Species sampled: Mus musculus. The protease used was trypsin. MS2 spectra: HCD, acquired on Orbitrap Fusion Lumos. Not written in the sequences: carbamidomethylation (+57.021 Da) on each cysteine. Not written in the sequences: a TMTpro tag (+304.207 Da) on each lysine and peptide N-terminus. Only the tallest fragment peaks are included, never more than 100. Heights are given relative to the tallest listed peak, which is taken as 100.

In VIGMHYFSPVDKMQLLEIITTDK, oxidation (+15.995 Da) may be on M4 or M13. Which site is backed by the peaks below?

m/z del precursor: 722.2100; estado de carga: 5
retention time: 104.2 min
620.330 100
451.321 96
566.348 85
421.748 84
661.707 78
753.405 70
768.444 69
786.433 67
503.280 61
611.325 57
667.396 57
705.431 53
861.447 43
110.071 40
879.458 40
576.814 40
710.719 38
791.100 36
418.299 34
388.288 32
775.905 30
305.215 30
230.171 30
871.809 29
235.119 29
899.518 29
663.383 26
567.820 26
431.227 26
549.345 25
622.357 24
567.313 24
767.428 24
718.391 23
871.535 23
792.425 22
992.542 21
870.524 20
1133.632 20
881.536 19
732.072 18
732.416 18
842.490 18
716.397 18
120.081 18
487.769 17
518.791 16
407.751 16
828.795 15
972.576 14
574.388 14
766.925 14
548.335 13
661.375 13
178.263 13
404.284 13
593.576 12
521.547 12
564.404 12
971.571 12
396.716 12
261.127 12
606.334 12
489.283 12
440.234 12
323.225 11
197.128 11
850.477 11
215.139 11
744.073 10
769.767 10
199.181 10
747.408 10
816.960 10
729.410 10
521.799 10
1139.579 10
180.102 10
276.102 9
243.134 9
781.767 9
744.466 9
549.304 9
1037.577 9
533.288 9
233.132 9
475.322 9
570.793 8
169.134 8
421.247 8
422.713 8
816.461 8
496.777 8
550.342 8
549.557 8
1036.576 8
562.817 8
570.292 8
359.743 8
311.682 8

Assigned site M13: VIGMHYFSPVDKM[Oxidation]QLLEIITTDK. A modification at M13 accounts for b5 2+ at 421.748, b8 2+ at 620.330 and b12 3+ at 661.707, whereas one at M4 does not.

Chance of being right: 99%
Ion assignments:
  451.321 y1
  566.348 y2
  667.396 y3
  768.444 y4
  881.536 y5
  404.284 b1
  574.388 b3
  705.431 b4
  842.490 b5
  421.748 b5 2+
  503.280 b6 2+
  576.814 b7 2+
  620.330 b8 2+
  718.391 b10 2+
  775.905 b11 2+
  661.707 b12 3+
  710.719 b13 3+
  753.405 b14 3+
  791.100 b15 3+
  828.795 b16 3+
  871.809 b17 3+
  548.335 y2-H2O
  611.325 b8-H2O 2+
  169.134 PV-CO internal
  197.128 PV internal
  215.139 IT internal
  243.134 LE internal
  276.102 M[Oxidation]Q internal
  431.227 FSPV internal
  110.071 immonium H
  120.081 immonium F
  305.215 intact tag
Another precursor seems to contribute: LMNESLM[Oxidation]LVTALNPHIGYDK [z=4] - b3 663.383, y3 729.410, y4 786.433, b4 792.425, b5 879.458, y5 899.518, b6 992.542, y6 1036.576, y7 1133.632, b7 1139.579